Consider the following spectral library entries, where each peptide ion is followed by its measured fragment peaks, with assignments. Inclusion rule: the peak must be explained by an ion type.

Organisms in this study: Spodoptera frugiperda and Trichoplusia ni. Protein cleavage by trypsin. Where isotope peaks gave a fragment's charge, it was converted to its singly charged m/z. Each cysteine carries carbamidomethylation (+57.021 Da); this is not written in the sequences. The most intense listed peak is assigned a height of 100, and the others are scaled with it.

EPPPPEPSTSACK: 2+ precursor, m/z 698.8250
- 129.102   10 = y1-H2O
- 130.086   6 = y1-NH3
- 133.043   4 = imm. C(cam)
- 147.113   11 = y1
- 167.118   6 = internal PP-CO
- 195.113   9 = internal PP
- 199.108   34 = a2
- 209.092   37 = b2-H2O
- 227.103   18 = b2
- 306.144   21 = b3-H2O
- 324.154   11 = b3
- 421.208   11 = b4
- 465.214   3 = y4
- 566.263   3 = y5
- 750.345   37 = y7
- 879.386   3 = y8
- 976.441   39 = y9
- 1073.494   100 = y10
- 1170.547   50 = y11
Assignment confidence: 99%

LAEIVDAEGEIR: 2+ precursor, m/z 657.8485
- 157.134   54 = a2
- 158.092   4 = y1-NH3
- 173.092   4 = internal AE-CO
- 175.119   32 = y1
- 185.129   100 = b2
- 201.087   21 = internal AE
- 213.160   7 = internal IV
- 215.104   5 = internal VD
- 215.139   26 = internal EI-CO
- 243.132   12 = internal EI
- 271.176   6 = y2-NH3
- 286.176   9 = a3
- 288.203   34 = y2
- 314.171   87 = b3
- 399.262   8 = a4
- 413.239   7 = internal AEIV
- 427.255   8 = b4
- 474.267   29 = y4
- 603.309   14 = y5
- 674.346   63 = y6
- 772.350   4 = y7-NH3
- 789.373   75 = y7
- 888.441   85 = y8
- 1001.526   30 = y9
- 1112.556   5 = y10-H2O
- 1130.569   20 = y10
- 1201.607   9 = y11
Assignment confidence: 99%

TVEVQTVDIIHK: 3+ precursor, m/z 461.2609
- 110.072   25 = imm. H
- 129.102   15 = y1-H2O
- 130.086   7 = y1-NH3
- 147.113   14 = y1
- 173.128   100 = a2
- 183.113   18 = b2-H2O
- 201.123   49 = b2
- 211.108   8 = internal VE-H2O
- 212.102   5 = internal QT-H2O
- 228.134   5 = internal VQ
- 229.118   12 = internal VE
- 230.113   3 = internal QT
- 251.150   8 = internal IH
- 266.161   17 = y2-H2O
- 284.172   31 = y2
- 312.153   3 = b3-H2O
- 316.150   3 = internal TVD
- 328.184   3 = internal VEV
- 330.165   11 = b3
- 339.166   6 = internal EVQ-H2O
- 357.177   3 = internal EVQ
- 397.256   9 = y3
- 411.221   2 = b4-H2O
- 429.234   6 = b4
- 468.269   3 = y8-H2O++
- 479.261   4 = internal DIIH
- 539.282   2 = b5-H2O
- 540.269   2 = b5-NH3
- 557.292   3 = b5
- 607.351   2 = y5-H2O
- 625.366   19 = y5
- 724.435   7 = y6
- 825.481   10 = y7
- 936.518   10 = y8-NH3
Assignment confidence: 99%

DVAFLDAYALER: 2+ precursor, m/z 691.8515
- 112.087   2 = imm. R-NH3
- 120.081   65 = imm. F
- 136.076   19 = imm. Y
- 143.118   6 = internal VA-CO
- 157.134   5 = internal AL-CO
- 158.093   6 = y1-NH3
- 171.113   3 = internal VA
- 175.119   48 = y1
- 185.129   5 = internal AL
- 187.108   100 = a2
- 191.118   24 = internal AF-CO
- 201.124   11 = internal LD-CO
- 215.103   95 = b2
- 215.139   6 = internal LE-CO
- 219.113   15 = internal AF
- 229.118   12 = internal LD
- 235.107   2 = internal AY
- 243.134   4 = internal LE
- 286.140   76 = b3
- 304.162   6 = y2
- 306.147   2 = internal AYA
- 350.138   2 = internal DAY
- 376.186   6 = internal FLD
- 400.218   6 = y3-NH3
- 417.247   5 = y3
- 421.172   5 = internal DAYA
- 433.208   6 = b4
- 447.225   6 = internal AFLD
- 471.259   3 = y4-NH3
- 488.284   11 = y4
- 651.345   19 = y5
- 722.383   54 = y6
- 837.409   72 = y7
- 950.494   64 = y8
- 1097.567   34 = y9
- 1168.600   27 = y10
Assignment confidence: 99%